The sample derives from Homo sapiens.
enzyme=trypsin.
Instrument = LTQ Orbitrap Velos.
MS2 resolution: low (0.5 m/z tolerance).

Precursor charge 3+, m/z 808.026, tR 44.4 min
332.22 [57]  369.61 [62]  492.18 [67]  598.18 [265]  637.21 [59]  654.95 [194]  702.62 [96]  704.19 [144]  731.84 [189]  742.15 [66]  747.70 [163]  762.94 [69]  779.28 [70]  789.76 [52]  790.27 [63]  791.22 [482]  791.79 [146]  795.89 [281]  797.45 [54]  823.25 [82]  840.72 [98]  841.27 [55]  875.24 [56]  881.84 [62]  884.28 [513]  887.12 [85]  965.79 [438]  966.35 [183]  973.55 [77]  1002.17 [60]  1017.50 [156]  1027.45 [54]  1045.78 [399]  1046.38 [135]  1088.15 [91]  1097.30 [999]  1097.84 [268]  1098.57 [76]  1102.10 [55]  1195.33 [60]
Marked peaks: 369.61 (y6(2+)), 1098.57 (y10), 598.18 (y11(2+) +P), 654.95 (y12(2+) +L), 704.19 (y13(2+) +V), 747.70 (y14(2+) +S), 791.22 (y15(2+) +S), 840.72 (y16(2+) +V), 884.28 (y17(2+) +S), 965.79 (y18(2+) +Y), 1017.50 (y19(2+) +C), 1045.78 (y20(2+) +G), 1097.30 (y21(2+) +C), 332.22 (b3 +DLC), 492.18 (b5 +GC), 742.15 (b7 +YS), 841.27 (b8 +V), 637.21 (b6-H2O), 823.25 (b8-H2O)
Matches:
- DLCGCYSVSSVLPGCAEPWNHGK - 99%
Modifications: none
Chemical formula: C104H156N28O33S3
Calculated monoisotopic mass: 2421.0552 Da
Matched intensity: 66%
Bond coverage: 13 of 22
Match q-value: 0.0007